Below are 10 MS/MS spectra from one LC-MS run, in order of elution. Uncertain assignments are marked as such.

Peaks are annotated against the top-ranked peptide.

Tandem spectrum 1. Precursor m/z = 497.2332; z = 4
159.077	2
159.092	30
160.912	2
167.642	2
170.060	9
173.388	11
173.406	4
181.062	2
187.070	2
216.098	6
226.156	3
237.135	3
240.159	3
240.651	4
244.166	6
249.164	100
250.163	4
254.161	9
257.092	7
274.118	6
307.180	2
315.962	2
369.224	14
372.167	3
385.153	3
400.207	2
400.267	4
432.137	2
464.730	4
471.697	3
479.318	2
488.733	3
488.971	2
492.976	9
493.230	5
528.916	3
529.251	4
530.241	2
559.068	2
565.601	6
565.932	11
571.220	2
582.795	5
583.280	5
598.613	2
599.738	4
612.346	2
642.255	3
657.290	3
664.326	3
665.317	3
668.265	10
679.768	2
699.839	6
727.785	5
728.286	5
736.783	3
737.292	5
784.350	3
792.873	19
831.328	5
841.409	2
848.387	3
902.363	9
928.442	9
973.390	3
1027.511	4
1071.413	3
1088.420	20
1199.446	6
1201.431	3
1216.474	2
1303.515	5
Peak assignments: y2 244.17, y3 400.27, y4(2+) 249.16, y5 612.35, y7 841.41, y8 928.44, y8(2+) 464.73, y9 1027.51, y10(2+) 582.80, y11(2+) 664.33, y12(2+) 699.84, y14(2+) 792.87, y14(3+) 528.92, b2 274.12, y2-H2O 226.16, y4-NH3(2+) 240.65, y14-NH3(2+) 784.35, y15-NH3(2+) 848.39, b3-NH3 385.15, b5-NH3 571.22, b6-NH3 642.26, b8-NH3(2+) 471.70, b13-NH3(2+) 736.78, precursor-NH3(4+) 492.98, internal-GE-CO 159.08, internal-GE 187.07, internal-SQ 216.10, internal-HV 237.14, internal-PR 254.16, internal-AYH 372.17, internal-SNDD 432.14, W immonium 159.09, precursor-NH3(4+) M+1 493.23, y14(3+) M+1 529.25
Potential peptides:
- WSQGEAYHVSNDDPRPK (99%)

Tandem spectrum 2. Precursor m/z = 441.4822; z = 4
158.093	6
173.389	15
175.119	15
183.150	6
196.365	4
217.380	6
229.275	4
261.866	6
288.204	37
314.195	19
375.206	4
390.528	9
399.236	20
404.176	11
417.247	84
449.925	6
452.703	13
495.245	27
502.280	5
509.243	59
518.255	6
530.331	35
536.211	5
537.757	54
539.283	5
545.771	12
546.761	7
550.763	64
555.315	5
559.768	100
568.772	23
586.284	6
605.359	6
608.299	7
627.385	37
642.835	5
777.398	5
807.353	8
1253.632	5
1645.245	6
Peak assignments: y1 175.12, y2 288.20, y3 417.25, y4 530.33, y5 627.39, y5(2+) 314.20, y10(2+) 605.36, y13(3+) 502.28, b10(2+) 568.77, y1-NH3 158.09, y3-H2O 399.24, b5-H2O 536.21, b7-H2O(2+) 404.18, b8-H2O(2+) 452.70, b9-H2O(2+) 509.24, b10-H2O(2+) 559.77, b11-H2O(2+) 608.30
Potential peptides:
- EETGHDRPLTPLELR (99%)

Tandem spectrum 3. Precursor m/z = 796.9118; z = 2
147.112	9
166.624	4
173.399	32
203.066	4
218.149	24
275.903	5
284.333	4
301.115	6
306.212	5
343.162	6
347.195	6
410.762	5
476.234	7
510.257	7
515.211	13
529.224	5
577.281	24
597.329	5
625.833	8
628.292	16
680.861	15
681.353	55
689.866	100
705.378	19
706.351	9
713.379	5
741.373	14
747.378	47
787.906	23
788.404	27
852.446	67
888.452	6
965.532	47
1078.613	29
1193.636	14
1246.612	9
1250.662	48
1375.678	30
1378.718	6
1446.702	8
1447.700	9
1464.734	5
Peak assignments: y1 147.11, y2 218.15, y3 347.20, y4 476.23, y5 577.28, y6 705.38, y7 852.45, y8 965.53, y9 1078.61, y10 1193.64, y10(2+) 597.33, y11 1250.66, y11(2+) 625.83, y12 1378.72, y12(2+) 689.87, y13(2+) 747.38, b3 343.16, b5 515.21, b6 628.29, b7 741.37, b8 888.45, b11 1246.61, b12 1375.68, b13 1446.70, y12-H2O(2+) 680.86, y12-NH3(2+) 681.35, a7 713.38, precursor-H2O(2+) 787.91, precursor-NH3(2+) 788.40, internal-DQG 301.12, b13 M+1 1447.70
Potential peptides:
- VDQGDLIFKTEEAK (99%)

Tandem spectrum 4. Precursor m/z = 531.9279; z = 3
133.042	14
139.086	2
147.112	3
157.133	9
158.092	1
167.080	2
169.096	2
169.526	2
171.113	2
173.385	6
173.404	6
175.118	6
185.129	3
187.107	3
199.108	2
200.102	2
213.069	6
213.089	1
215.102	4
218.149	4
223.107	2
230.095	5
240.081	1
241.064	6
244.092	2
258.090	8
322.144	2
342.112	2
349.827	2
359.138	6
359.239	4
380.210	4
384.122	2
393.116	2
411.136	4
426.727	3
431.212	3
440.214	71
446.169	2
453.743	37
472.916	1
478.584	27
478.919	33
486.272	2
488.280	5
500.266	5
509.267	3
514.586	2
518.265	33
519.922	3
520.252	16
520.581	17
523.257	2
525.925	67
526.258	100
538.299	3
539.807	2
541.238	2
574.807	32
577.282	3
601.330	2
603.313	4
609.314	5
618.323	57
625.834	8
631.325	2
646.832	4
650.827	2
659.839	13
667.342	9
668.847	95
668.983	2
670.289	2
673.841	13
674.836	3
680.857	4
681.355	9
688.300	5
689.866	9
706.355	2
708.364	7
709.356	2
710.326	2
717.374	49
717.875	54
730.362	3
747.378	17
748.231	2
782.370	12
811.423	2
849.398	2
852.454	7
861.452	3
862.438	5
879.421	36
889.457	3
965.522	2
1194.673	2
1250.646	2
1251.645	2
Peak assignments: y1 175.12, y3 359.24, y4 488.28, y5 603.31, y6(2+) 380.21, y7(2+) 453.74, y8(2+) 518.27, y9(2+) 574.81, y10(2+) 618.32, y11(2+) 668.85, y12(2+) 717.37, y12(3+) 478.58, b2 258.09, b3 359.14, b4 446.17, b6 688.30, b12(2+) 710.33, y1-NH3 158.09, y7-NH3 889.46, y10-H2O(2+) 609.31, y11-H2O(2+) 659.84, y12-H2O(2+) 708.36, b2-H2O 240.08, b5-H2O 541.24, b6-H2O 670.29, a1 133.04, a2 230.10, precursor-H2O(3+) 525.93, precursor-NH3(3+) 526.26, internal-LA-CO 157.13, internal-PT-CO 171.11, internal-LA 185.13, internal-PT 199.11, internal-TSIE 431.21, y12(3+) M+1 478.92, y12(2+) M+1 717.88
Potential peptides:
- C(+57.02)PTSIEFRDELAR (99%)

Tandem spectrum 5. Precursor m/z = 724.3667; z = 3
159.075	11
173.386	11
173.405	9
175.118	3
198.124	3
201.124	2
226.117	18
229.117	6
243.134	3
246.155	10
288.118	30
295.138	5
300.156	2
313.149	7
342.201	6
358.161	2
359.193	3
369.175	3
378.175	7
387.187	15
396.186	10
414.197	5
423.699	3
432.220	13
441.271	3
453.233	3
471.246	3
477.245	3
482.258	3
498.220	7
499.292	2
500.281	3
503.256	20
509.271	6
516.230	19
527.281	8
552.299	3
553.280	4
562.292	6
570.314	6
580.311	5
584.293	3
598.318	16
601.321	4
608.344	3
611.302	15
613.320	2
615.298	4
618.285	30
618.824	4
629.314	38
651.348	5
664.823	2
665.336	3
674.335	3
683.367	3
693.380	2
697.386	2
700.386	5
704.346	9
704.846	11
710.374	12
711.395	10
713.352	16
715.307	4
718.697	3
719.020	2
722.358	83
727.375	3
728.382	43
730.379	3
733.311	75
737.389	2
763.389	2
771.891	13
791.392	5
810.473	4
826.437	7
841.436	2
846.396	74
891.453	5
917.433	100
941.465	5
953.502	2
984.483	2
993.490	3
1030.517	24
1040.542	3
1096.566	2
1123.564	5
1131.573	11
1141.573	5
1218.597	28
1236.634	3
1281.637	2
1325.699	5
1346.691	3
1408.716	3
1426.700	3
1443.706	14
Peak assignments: y1 175.12, y2 246.16, y4 432.22, y5 503.26, y6 618.29, y7 733.31, y8 846.40, y8(2+) 423.70, y9 917.43, y10 1030.52, y11 1131.57, y12 1218.60, y14 1443.71, y14(2+) 722.36, y15(2+) 771.89, b2 159.08, b3 288.12, b4 387.19, b5 516.23, b6 629.31, b7 728.38, b9 953.50, b11 1141.57, b13 1325.70, y7-H2O 715.31, y13-H2O(2+) 664.82, y14-H2O(2+) 713.35, b4-H2O 369.18, b5-H2O 498.22, b6-H2O 611.30, b7-H2O 710.37, b11-H2O 1123.56, a4 359.19, a6 601.32, a7 700.39, precursor-NH3(3+) 718.70, internal-PQ-CO 198.12, internal-EV-CO 201.12, internal-PQ 226.12, internal-EV 229.12, internal-EL 243.13, internal-PQS-H2O 295.14, internal-AEV 300.16, internal-PQS 313.15, internal-VEL 342.20, internal-EVE 358.16, internal-PQST 414.20, internal-VELV 441.27, internal-EVEL 471.25, internal-PQSTL 527.28, internal-PQSTLA 598.32
Potential peptides:
- SAEVELVPQSTLAIDDAGEAR (99%)

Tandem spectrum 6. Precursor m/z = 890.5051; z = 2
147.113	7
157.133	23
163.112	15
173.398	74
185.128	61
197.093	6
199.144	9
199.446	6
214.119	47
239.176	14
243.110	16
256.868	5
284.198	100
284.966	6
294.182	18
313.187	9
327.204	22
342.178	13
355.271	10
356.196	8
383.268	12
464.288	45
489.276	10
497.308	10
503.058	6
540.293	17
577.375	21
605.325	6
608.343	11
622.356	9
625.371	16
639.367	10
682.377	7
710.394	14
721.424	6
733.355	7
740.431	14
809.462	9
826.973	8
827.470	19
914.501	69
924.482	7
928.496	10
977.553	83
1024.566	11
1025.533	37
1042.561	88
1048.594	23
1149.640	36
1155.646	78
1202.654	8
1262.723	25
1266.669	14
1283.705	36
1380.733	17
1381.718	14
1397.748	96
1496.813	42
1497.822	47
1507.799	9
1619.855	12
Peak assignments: y1 147.11, y2 294.18, y4 464.29, y5 577.38, y6 740.43, y7 827.47, y8 914.50, y9 1042.56, y10 1155.65, y11 1283.71, y12 1397.75, y13 1496.81, b2 185.13, b3 284.20, b4 383.27, b5 497.31, b6 625.37, y7-H2O 809.46, y9-NH3 1025.53, y11-NH3 1266.67, y12-NH3 1380.73, b6-NH3 608.34, b7-NH3 721.42, a2 157.13, a4 355.27, internal-VV 199.14, internal-VN 214.12, internal-NQ 243.11, internal-VVN 313.19, internal-VNQ 342.18, internal-NQL 356.20, y13 M+1 1497.82
Potential peptides:
- ALVVNQLQSSYLGLFK (99%)

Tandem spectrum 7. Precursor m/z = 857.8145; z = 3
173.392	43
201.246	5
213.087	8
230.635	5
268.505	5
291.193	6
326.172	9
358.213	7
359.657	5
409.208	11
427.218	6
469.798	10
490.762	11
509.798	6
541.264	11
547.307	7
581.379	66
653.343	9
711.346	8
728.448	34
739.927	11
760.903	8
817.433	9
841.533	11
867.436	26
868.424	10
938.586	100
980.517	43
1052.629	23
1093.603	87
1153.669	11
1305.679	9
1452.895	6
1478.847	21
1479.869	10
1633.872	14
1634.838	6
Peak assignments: y5 581.38, y5(2+) 291.19, y6 728.45, y7 841.53, y8 938.59, y8(2+) 469.80, y9 1052.63, y10 1153.67, y13 1478.85, y13(2+) 739.93, b7 711.35, b9 867.44, b10 980.52, b10(2+) 490.76, b11 1093.60, b11(2+) 547.31, b13 1305.68, b13(2+) 653.34, b16 1633.87, b16(2+) 817.43, internal-PD 213.09, internal-LPD 326.17, internal-PLF 358.21, internal-PDLT 427.22, internal-PDLTN 541.26
Potential peptides:
- TGQSHTVGVLLPDLTNPLFPPIVR (90%)

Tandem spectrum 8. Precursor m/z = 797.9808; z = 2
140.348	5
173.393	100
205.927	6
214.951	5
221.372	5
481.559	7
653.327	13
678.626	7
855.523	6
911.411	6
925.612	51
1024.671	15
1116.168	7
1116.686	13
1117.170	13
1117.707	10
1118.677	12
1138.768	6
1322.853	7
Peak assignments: y9 925.61, y10 1024.67, y13 1322.85, b7-NH3 653.33
Potential peptides:
- TGNANLVPIIAALSLK (60%)
- another sequence or form (40%)

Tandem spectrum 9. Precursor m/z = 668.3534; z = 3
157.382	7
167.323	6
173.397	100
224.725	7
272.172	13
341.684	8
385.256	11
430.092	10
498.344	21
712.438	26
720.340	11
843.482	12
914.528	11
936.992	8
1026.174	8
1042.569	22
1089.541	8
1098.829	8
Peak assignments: y2 272.17, y3 385.26, y4 498.34, y6 712.44, y7 843.48, y10 1042.57, b7 720.34, b11 1089.54
Potential peptides:
- EGALAFMQLGAAMDVLIPR (90%)

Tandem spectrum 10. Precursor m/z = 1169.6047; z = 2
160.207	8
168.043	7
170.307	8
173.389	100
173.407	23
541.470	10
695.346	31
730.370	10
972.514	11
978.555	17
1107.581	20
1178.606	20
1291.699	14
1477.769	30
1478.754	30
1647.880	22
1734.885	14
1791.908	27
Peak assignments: y6 695.35, y9 978.56, y10 1107.58, y11 1178.61, y12 1291.70, y14 1477.77, y16 1647.88, y17 1734.89, y18 1791.91, y14-H2O(2+) 730.37
Potential peptides:
- LGFSAAGSGLGELAEALVAFQSSR (90%)

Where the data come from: The sample was taken from Ferrimicrobium acidiphilum DSM 19497. Cells lysed in 1% SDS with sonication, reduced with TCEP, alkylated with iodoacetamide, chloroform-methanol precipitated, trypsin digested, SepPak cleaned, basic reverse phase fractionated into 12 fractions; nano C18 LC on Orbitrap Fusion, DDA HCD. Sample conditions: run type: fraction series; strain: DSM 19497; material: cells; fraction: basic reverse phase fraction 06. Proteins were subjected to digestion with trypsin. Fragment spectra were generated by HCD and measured on Orbitrap Fusion.